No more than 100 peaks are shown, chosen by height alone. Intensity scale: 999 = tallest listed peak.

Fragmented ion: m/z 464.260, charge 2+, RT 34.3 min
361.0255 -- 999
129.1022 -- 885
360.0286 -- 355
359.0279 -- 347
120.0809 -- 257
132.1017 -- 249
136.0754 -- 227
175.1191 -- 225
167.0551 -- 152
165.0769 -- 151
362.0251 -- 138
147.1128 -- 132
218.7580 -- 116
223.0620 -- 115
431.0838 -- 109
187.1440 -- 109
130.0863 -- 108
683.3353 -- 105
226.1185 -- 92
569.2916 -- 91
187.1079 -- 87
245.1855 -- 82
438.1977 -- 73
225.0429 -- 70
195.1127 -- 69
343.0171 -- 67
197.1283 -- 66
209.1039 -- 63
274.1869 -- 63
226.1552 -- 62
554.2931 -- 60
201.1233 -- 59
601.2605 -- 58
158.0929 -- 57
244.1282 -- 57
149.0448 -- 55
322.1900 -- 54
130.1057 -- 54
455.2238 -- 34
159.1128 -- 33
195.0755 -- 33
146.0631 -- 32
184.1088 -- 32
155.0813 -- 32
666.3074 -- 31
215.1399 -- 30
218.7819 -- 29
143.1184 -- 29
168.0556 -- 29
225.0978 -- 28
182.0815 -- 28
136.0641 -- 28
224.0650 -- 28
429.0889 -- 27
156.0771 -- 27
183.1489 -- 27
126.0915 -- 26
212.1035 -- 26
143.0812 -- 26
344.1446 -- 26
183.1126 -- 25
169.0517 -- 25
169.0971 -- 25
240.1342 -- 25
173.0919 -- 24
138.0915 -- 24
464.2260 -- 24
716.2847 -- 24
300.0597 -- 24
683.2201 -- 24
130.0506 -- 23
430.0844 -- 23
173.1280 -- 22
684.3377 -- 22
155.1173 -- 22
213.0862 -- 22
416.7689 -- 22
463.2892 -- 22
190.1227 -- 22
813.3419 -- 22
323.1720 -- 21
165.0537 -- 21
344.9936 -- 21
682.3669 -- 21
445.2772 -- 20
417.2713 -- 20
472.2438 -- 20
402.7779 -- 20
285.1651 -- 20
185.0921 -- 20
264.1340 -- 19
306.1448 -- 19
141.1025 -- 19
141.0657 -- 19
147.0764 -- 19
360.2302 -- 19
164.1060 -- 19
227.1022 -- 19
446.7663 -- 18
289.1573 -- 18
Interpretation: no reliable match
Neutral mass: 926.505 Da

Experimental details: The digestion used trypsin. Instrument: Q Exactive (fragmentation by HCD).